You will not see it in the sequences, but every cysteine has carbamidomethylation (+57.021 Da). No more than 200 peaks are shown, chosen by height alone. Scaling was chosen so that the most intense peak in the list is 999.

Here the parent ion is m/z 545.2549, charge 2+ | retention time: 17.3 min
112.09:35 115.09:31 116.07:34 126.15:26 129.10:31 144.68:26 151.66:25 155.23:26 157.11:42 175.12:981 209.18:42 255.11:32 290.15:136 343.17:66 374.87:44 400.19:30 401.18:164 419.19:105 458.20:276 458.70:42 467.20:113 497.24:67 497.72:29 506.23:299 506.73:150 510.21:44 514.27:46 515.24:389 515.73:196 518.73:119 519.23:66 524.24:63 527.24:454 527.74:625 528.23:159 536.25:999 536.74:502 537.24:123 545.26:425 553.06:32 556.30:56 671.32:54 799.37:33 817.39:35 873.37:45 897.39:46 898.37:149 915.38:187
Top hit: RGEGRDEDR 99%
Mods: none | Precursor error: -0.6 ppm | Backbone bonds with an ion: 7 of 8 | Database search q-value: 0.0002 | Protein match: Eukaryotic translation initiation factor 3 subunit A (EIF3A, Q14152) | Location: 920-928 | Taxon: Homo sapiens | Precursor neutral mass: 1088.495 Da | Stretches of unproven order: G2-E3
Peak identities: 112.09 (imm(R-NH3)), 157.11 (y1-H2O), 175.12 (y1), 290.15 (y2), 343.17 (b3), 400.19 (b4), 401.18 (y3-H2O), 419.19 (y3), 458.20 (b8++), 458.70 (b8++ iso1), 467.20 (y8++), 536.25 (precursor-H2O++), 536.74 (precursor-NH3++), 537.24 (precursor-NH3++ iso1), 545.26 (precursor++), 556.30 (b5), 671.32 (b6), 897.39 (b8-H2O), 898.37 (b8-NH3), 915.38 (b8)

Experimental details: Origin (species): Homo sapiens. Conditions of this sample: run type: fraction series; material: kidney cortex biopsy, pooled; fraction: gel slice 05. Proteolytic enzyme: trypsin. Spectra from Q Exactive HF.